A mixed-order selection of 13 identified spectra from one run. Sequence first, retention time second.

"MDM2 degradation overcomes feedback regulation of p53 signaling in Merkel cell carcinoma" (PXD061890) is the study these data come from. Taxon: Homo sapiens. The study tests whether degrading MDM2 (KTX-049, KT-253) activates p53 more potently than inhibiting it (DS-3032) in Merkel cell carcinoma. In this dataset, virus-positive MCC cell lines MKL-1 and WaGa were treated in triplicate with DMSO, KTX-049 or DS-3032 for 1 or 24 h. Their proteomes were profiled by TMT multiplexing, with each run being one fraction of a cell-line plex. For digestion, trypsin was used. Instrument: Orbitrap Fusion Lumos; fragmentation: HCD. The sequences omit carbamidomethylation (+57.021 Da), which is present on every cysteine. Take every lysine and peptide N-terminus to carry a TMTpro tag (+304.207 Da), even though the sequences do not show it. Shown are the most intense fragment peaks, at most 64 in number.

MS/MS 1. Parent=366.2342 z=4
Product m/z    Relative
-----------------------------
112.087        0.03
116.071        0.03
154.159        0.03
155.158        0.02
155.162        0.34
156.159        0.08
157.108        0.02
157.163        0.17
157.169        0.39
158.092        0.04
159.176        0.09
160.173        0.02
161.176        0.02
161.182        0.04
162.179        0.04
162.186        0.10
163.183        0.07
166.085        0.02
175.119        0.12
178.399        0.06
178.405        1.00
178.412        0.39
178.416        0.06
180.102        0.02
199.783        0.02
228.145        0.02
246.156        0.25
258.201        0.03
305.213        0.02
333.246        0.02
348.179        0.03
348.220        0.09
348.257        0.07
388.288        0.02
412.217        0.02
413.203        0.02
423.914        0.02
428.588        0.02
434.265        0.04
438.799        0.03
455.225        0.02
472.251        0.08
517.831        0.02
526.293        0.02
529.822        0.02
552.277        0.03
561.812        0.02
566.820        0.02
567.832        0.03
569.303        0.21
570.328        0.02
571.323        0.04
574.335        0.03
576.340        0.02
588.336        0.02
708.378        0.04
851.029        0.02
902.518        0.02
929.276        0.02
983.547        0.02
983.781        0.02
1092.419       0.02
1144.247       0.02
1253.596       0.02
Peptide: KRPPEAR
Probability correct: 0.99
Marked peaks:
mz,ion
112.087,R-NH3 immonium
157.108,y1-H2O
158.092,y1-NH3
175.119,y1
228.145,y2-H2O
246.156,y2
305.213,intact tag
438.799,b2-NH3 2+
455.225,y4-NH3
472.251,y4
552.277,y5-NH3
569.303,y5
708.378,y6-NH3
tR = 7.4 min

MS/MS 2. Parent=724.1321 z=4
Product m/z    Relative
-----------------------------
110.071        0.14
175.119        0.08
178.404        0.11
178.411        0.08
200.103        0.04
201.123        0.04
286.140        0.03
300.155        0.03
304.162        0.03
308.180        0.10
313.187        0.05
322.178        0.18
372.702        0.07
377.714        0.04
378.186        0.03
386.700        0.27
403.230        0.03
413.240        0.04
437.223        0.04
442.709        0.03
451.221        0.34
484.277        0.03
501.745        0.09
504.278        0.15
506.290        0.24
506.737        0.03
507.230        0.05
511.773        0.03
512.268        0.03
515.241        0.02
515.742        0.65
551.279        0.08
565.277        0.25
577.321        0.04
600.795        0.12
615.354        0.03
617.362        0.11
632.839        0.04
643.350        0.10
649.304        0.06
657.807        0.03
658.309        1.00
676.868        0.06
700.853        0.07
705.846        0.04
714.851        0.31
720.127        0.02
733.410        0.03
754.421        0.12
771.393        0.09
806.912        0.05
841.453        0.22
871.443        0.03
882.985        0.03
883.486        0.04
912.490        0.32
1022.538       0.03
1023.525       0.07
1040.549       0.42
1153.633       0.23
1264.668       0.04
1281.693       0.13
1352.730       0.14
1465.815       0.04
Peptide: SNHEEEVADLLAQIQASHITVER
Probability correct: 0.99
Marked peaks:
mz,ion
110.071,H immonium
175.119,y1
200.103,int AQ
201.123,int TV
286.140,int VAD
300.155,int EVA
304.162,y2
313.187,int LAQ
322.178,b3 2+
377.714,y6 2+
378.186,b4-NH3 2+
386.700,b4 2+
403.230,y3
413.240,int ADLL
442.709,b5-NH3 2+
451.221,b5 2+
504.278,y4
506.290,b2
506.737,b6-H2O 2+
507.230,b6-NH3 2+
511.773,y9-H2O 2+
512.268,y9-NH3 2+
515.742,b6 2+
565.277,b7 2+
577.321,y10 2+
600.795,b8 2+
615.354,a3
617.362,y5
632.839,y11-NH3 2+
643.350,b3
649.304,b9-H2O 2+
658.309,b9 2+
676.868,y12 2+
705.846,b10-H2O 2+
714.851,b10 2+
733.410,y13 2+
754.421,y6
771.393,b11 2+
806.912,b12 2+
841.453,y7
882.985,y16 2+
883.486,y16 2+ iso1
912.490,y8
1022.538,y9-H2O
1023.525,y9-NH3
1040.549,y9
1153.633,y10
1264.668,y11-NH3
1281.693,y11
1352.730,y12
1465.815,y13
tR = 71.3 min

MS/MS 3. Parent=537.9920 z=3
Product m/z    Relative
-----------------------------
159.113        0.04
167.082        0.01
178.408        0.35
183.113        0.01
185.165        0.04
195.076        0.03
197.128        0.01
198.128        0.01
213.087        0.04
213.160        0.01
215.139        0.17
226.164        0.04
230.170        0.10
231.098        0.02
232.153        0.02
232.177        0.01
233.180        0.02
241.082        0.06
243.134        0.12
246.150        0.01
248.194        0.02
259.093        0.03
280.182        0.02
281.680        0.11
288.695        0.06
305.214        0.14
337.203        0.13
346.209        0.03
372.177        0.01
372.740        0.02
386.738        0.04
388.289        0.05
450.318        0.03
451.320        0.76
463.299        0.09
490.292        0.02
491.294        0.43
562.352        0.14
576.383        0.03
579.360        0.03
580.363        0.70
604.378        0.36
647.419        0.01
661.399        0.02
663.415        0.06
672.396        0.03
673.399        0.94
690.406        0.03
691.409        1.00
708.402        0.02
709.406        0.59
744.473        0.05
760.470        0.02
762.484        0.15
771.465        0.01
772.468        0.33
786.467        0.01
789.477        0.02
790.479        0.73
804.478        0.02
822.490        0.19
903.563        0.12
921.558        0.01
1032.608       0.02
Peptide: WLSVLEEK
Probability correct: 0.99
Marked peaks:
mz,ion
185.165,int VL-CO
213.160,int VL
215.139,int LE-CO
226.164,y1 2+
231.098,int EE-CO
241.082,int EE-H2O
243.134,int LE
259.093,int EE
281.680,y2-H2O 2+
305.214,intact tag
372.177,int LEE
451.320,y1
463.299,a1
491.294,b1
562.352,y2-H2O
576.383,a2
580.363,y2
604.378,b2
663.415,a3
673.399,b3-H2O
691.409,b3
709.406,y3
762.484,a4
772.468,b4-H2O
790.479,b4
804.478,y4-H2O
822.490,y4
903.563,b5
921.558,y5
1032.608,b6
tR = 80.9 min

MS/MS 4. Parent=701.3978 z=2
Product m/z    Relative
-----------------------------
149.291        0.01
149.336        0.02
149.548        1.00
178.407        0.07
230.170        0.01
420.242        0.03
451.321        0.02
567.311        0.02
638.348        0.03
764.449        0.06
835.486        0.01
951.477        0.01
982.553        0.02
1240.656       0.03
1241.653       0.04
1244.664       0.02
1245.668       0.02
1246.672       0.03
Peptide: DFAPSEK
Probability correct: 0.90
Marked peaks:
mz,ion
420.242,b1
451.321,y1
567.311,b2
638.348,b3
764.449,y4
835.486,y5
951.477,b6
982.553,y6
tR = 20.5 min

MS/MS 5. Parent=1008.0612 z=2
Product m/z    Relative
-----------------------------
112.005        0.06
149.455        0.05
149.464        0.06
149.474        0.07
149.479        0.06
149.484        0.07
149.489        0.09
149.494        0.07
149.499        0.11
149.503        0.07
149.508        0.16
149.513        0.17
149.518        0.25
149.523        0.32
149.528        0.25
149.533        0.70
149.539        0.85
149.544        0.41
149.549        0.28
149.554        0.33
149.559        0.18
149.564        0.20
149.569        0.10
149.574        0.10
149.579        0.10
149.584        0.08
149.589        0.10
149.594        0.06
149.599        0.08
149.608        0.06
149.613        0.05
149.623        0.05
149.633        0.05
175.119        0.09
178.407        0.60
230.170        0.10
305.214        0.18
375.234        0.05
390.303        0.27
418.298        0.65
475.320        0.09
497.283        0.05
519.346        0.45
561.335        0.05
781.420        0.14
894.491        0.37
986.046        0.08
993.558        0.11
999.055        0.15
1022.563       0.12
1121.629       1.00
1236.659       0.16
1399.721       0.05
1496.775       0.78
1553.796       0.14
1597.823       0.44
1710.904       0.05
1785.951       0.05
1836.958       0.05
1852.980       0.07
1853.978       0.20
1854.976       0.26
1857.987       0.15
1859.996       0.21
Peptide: ITPYDVQLGYSVLSR
Probability correct: 0.98
Marked peaks:
mz,ion
175.119,y1
305.214,intact tag
375.234,y3
390.303,a1
418.298,b1
519.346,b2
561.335,y5
781.420,y7
894.491,b5
993.558,b6
999.055,p-H2O 2+
1022.563,y9
1236.659,y11
1399.721,y12
1496.775,y13
1597.823,y14
tR = 76.0 min

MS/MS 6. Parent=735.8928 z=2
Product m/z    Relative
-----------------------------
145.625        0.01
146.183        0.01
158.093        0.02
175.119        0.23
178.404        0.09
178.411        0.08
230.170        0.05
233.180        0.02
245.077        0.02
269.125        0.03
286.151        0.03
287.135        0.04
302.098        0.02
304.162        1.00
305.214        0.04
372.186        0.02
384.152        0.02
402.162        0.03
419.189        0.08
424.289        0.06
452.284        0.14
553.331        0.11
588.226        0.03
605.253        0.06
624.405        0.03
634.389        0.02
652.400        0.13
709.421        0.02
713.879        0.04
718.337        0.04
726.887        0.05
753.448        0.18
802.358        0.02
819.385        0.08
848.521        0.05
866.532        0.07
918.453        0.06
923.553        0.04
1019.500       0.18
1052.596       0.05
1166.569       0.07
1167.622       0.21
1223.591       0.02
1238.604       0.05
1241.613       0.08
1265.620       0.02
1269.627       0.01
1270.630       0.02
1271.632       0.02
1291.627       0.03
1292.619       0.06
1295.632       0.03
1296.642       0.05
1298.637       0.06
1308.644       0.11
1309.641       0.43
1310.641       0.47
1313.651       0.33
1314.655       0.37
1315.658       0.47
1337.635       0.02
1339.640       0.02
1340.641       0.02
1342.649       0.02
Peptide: FTVTIGEDER
Probability correct: 0.99
Marked peaks:
mz,ion
158.093,y1-NH3
175.119,y1
245.077,int ED
286.151,y2-H2O
287.135,y2-NH3
302.098,int GED
304.162,y2
305.214,intact tag
402.162,y3-NH3
419.189,y3
424.289,a1
452.284,b1
553.331,b2
588.226,y5-NH3
605.253,y5
624.405,a3
634.389,b3-H2O
652.400,b3
718.337,y6
726.887,p-H2O 2+
753.448,b4
802.358,y7-NH3
819.385,y7
848.521,b5-H2O
866.532,b5
918.453,y8
923.553,b6
1019.500,y9
1052.596,b7
1167.622,b8
tR = 39.5 min

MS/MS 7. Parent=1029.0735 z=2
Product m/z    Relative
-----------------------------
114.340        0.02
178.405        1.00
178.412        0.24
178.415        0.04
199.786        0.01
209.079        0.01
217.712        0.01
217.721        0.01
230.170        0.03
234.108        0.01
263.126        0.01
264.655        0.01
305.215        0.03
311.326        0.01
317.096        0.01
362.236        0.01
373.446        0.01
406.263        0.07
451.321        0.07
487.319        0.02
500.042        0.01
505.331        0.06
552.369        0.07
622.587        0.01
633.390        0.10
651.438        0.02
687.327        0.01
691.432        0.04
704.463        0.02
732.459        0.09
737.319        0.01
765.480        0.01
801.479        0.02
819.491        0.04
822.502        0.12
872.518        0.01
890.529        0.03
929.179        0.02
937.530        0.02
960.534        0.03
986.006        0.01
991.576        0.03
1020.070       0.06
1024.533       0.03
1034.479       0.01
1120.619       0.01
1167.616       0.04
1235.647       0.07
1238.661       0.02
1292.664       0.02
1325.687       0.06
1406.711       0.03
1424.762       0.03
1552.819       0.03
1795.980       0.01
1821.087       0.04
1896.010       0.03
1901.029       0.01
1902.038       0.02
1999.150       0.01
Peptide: TVQVSATEDGNVTK
Probability correct: 0.99
Marked peaks:
mz,ion
305.215,intact tag
406.263,b1
451.321,y1
487.319,b2-H2O
505.331,b2
552.369,y2
633.390,b3
651.438,y3
704.463,a4
732.459,b4
765.480,y4
801.479,b5-H2O
819.491,b5
822.502,y5
872.518,b6-H2O
890.529,b6
937.530,y6
991.576,b7
1020.070,p-H2O 2+
1120.619,b8
1167.616,y8
1235.647,b9
1238.661,y9
1292.664,b10
1325.687,y10
1406.711,b11
1424.762,y11
1552.819,y12
tR = 23.6 min

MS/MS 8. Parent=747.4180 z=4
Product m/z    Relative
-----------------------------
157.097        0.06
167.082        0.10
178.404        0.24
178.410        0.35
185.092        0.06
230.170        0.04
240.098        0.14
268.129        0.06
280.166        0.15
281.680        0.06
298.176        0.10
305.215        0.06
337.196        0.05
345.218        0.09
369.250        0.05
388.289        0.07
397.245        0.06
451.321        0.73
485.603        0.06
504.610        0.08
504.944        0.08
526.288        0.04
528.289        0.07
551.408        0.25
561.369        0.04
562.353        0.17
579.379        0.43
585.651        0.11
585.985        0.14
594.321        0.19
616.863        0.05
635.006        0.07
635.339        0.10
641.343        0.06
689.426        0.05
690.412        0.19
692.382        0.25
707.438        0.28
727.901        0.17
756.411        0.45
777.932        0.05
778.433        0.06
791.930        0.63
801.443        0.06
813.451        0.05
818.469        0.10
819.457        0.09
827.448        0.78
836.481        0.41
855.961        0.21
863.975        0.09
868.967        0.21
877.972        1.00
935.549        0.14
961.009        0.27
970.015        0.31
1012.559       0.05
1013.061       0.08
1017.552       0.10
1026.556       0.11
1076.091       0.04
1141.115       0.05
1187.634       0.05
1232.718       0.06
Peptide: NSVERPAEPVAGAATPSLVEQQK
Probability correct: 0.99
Marked peaks:
mz,ion
157.097,int PS-CO
167.082,int PS-H2O
185.092,int PS
280.166,int PSL-H2O
281.680,y2-NH3 2+
298.176,int PSL
305.215,intact tag
397.245,int PSLV
451.321,y1
526.288,int PSLVE
561.369,y2-H2O
562.353,y2-NH3
579.379,y2
594.321,b8 2+
616.863,y8 2+
689.426,y3-H2O
690.412,y3-NH3
692.382,b10 2+
707.438,y3
727.901,b11 2+
756.411,b12 2+
791.930,b13 2+
818.469,y4-H2O
819.457,y4-NH3
827.448,b14 2+
836.481,y4
868.967,b15-H2O 2+
877.972,b15 2+
935.549,y5
961.009,b17-H2O 2+
970.015,b17 2+
1017.552,b18-H2O 2+
1026.556,b18 2+
1076.091,b19 2+
1187.634,b8
1232.718,y8
tR = 34.7 min

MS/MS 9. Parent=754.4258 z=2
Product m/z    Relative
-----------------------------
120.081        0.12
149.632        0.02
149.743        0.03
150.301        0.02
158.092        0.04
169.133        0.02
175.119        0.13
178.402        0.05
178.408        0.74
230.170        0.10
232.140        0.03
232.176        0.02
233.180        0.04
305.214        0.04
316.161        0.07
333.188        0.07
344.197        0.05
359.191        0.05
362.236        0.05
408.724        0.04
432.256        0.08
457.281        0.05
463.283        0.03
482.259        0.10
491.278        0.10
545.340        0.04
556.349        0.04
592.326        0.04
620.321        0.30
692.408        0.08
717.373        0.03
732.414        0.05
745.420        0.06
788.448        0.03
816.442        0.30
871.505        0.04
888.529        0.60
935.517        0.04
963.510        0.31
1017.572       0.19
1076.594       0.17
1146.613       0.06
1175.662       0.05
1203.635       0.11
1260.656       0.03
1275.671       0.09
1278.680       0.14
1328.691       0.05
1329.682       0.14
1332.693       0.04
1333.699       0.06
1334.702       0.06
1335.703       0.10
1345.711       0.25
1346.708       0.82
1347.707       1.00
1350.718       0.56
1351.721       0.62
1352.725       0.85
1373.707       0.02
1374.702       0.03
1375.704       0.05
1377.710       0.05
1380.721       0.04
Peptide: GEEPVFIVTGR
Probability correct: 0.99
Marked peaks:
mz,ion
120.081,F immonium
158.092,y1-NH3
175.119,y1
232.140,y2
305.214,intact tag
316.161,y3-NH3
333.188,y3
344.197,int PVF
362.236,b1
432.256,y4
457.281,int PVFI
463.283,a2
491.278,b2
545.340,y5
556.349,int PVFIV
592.326,a3
620.321,b3
692.408,y6
717.373,b4
745.420,p-H2O 2+
788.448,a5
816.442,b5
871.505,y8-NH3
888.529,y8
935.517,a6
963.510,b6
1017.572,y9
1076.594,b7
1146.613,y10
1175.662,b8
tR = 44.1 min

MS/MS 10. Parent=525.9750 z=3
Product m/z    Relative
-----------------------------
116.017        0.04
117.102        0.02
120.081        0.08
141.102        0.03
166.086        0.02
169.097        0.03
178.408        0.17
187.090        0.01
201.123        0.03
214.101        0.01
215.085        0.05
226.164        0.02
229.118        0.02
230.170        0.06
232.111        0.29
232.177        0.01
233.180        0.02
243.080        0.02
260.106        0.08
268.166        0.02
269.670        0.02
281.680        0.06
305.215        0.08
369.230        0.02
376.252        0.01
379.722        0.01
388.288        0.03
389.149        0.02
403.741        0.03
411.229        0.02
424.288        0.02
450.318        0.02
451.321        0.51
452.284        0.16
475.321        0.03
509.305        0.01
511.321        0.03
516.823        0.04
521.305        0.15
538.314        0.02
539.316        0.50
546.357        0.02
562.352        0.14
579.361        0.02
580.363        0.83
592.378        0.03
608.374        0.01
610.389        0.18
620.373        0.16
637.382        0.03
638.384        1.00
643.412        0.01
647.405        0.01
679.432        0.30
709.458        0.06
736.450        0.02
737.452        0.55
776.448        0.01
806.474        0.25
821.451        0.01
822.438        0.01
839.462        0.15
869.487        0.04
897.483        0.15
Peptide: FSVVCVEK
Probability correct: 0.99
Marked peaks:
mz,ion
120.081,F immonium
201.123,int VE-CO
226.164,y1 2+
229.118,int VE
232.111,int VC-CO
260.106,int VC
281.680,y2-H2O 2+
305.215,intact tag
389.149,int CVE
411.229,y4-H2O 2+
424.288,a1
451.321,y1
452.284,b1
511.321,a2
521.305,b2-H2O
539.316,b2
562.352,y2-H2O
580.363,y2
610.389,a3
620.373,b3-H2O
638.384,b3
679.432,y3
709.458,a4
737.452,b4
821.451,y4-H2O
822.438,y4-NH3
839.462,y4
869.487,a5
897.483,b5
tR = 49.6 min

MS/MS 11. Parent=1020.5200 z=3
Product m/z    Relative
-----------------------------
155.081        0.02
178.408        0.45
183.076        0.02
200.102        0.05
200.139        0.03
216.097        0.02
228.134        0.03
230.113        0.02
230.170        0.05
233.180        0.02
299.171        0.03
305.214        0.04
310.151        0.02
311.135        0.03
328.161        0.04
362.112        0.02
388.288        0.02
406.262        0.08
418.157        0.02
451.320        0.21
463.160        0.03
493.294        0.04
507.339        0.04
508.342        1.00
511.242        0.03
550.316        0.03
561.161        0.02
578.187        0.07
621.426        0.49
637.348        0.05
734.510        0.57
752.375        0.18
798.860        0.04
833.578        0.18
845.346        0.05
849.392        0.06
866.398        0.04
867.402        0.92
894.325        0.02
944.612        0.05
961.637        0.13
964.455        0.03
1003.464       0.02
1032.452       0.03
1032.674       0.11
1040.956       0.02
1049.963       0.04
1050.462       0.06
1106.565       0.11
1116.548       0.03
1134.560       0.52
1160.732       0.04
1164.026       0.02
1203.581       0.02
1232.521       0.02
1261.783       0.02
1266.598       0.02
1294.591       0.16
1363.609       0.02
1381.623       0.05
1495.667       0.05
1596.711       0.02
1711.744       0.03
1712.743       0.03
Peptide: TSGSDDPGICSNTDSTQAQVLLGK
Probability correct: 0.99
Marked peaks:
mz,ion
155.081,int PG
200.102,int QA
200.139,int QV-CO
216.097,int NT
228.134,int QV
230.113,int TQ
299.171,int AQV
305.214,intact tag
328.161,int QAQ
362.112,int CSN
406.262,b1
418.157,int SNTD
451.320,y1
463.160,int CSNT
493.294,b2
508.342,y2
550.316,b3
621.426,y3
637.348,b4
734.510,y4
752.375,b5
833.578,y5
849.392,b6-H2O
867.402,b6
944.612,y6-NH3
961.637,y6
964.455,b7
1003.464,b8-H2O
1032.674,y7
1106.565,a9
1116.548,b9-H2O
1134.560,b9
1160.732,y8
1261.783,y9
1266.598,a10
1294.591,b10
1363.609,b11-H2O
1381.623,b11
1495.667,b12
1596.711,b13
1711.744,b14
1712.743,b14 iso1
tR = 48.1 min

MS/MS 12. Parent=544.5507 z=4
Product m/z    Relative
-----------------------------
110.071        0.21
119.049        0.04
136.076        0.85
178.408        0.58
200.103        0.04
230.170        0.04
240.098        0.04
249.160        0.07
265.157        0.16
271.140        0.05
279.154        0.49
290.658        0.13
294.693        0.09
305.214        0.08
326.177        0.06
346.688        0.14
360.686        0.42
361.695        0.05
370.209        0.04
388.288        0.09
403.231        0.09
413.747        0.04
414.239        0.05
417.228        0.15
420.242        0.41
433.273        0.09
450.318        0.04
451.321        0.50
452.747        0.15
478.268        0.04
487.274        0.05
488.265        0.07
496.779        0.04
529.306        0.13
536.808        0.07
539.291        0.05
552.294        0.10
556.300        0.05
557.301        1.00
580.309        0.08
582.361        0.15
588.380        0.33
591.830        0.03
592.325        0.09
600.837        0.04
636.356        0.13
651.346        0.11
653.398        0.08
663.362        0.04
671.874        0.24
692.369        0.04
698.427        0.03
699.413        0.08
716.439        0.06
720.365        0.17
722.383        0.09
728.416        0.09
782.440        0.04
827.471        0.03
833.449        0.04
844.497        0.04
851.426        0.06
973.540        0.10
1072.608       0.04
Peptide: DHYIAAQVEQQHK
Probability correct: 0.99
Marked peaks:
mz,ion
110.071,H immonium
136.076,Y immonium
200.103,int AQ
271.140,int AAQ
279.154,b2 2+
294.693,y2 2+
305.214,intact tag
360.686,b3 2+
370.209,int AAQV
414.239,y4-NH3 2+
417.228,b4 2+
420.242,b1
451.321,y1
452.747,b5 2+
478.268,y5-H2O 2+
487.274,y5 2+
488.265,b6 2+
529.306,a2
536.808,y6 2+
539.291,b2-H2O
552.294,b7 2+
557.301,b2
588.380,y2
591.830,y7-H2O 2+
592.325,y7-NH3 2+
600.837,y7 2+
636.356,y8 2+
663.362,y9-NH3 2+
671.874,y9 2+
692.369,a3
698.427,y3-H2O
699.413,y3-NH3
716.439,y3
720.365,b3
728.416,y10 2+
827.471,y4-NH3
833.449,b4
844.497,y4
973.540,y5
1072.608,y6
Probable second peptide in the scan: QM[Oxidation]AAEEAMK, 3+, precursor 544.96. Ions: b2 580.309, y2 582.361, b3 651.346, y3 653.398, b4 722.383, y4 782.440, b5 851.426
tR = 14.7 min

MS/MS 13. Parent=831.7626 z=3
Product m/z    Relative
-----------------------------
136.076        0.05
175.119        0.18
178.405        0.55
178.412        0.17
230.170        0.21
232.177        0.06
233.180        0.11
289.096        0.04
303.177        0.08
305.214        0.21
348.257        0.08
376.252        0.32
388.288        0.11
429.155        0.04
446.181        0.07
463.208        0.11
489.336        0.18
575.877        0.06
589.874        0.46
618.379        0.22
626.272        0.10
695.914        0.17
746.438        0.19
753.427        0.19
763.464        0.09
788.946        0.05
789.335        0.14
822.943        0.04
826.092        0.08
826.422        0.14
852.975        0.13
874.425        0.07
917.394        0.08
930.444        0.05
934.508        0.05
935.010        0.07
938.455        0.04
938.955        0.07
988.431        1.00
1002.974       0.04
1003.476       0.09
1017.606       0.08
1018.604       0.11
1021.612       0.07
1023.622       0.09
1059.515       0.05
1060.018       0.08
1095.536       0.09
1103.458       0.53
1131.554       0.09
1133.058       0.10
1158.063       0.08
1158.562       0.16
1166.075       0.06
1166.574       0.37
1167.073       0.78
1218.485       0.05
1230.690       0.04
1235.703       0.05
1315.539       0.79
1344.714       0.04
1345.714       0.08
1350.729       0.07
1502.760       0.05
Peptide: ALEQKPDDAQYYCQR
Probability correct: 0.99
Marked peaks:
mz,ion
136.076,Y immonium
175.119,y1
289.096,int CQ
303.177,y2
305.214,intact tag
348.257,a1
376.252,b1
446.181,y3-NH3
463.208,y3
489.336,b2
589.874,b5 2+
618.379,b3
626.272,y4
695.914,b7 2+
746.438,b4
753.427,b8 2+
788.946,b9 2+
789.335,y5
826.092,p-NH3 3+
826.422,p-NH3 3+ iso1
852.975,b10 2+
874.425,y11 2+
917.394,y6
934.508,b11 2+
935.010,b11 2+ iso1
938.455,y12 2+
938.955,y12 2+ iso1
988.431,y7
1002.974,y13 2+
1003.476,y13 2+ iso1
1059.515,y14 2+
1060.018,y14 2+ iso1
1103.458,y8
1218.485,y9
1315.539,y10
tR = 20.8 min